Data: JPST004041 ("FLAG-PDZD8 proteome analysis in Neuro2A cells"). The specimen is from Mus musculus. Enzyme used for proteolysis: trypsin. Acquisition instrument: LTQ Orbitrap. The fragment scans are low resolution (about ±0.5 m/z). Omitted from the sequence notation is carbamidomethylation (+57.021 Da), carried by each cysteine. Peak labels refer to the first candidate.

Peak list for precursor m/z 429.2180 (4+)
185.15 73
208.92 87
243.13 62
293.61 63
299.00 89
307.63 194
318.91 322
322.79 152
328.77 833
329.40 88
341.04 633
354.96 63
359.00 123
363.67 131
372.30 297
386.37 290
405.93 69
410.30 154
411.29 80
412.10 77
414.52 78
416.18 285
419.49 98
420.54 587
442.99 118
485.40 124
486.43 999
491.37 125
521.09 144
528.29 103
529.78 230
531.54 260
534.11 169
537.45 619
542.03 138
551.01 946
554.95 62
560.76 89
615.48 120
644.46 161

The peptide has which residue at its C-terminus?
K, lysine.

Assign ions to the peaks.
307.63 b5++; 328.77 y7++; 372.30 b6++; 386.37 y8++; 442.99 y9++; 486.43 y10++; 529.78 b9++; 534.11 y15+++; 551.01 y11++; 615.48 y12++

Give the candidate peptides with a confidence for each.
NKNQEESIDARAPGGK (firm, 99%)

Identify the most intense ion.
The peak at m/z 486.43 is y10++: the last 10 residues (SIDARAPGGK), charge 2+.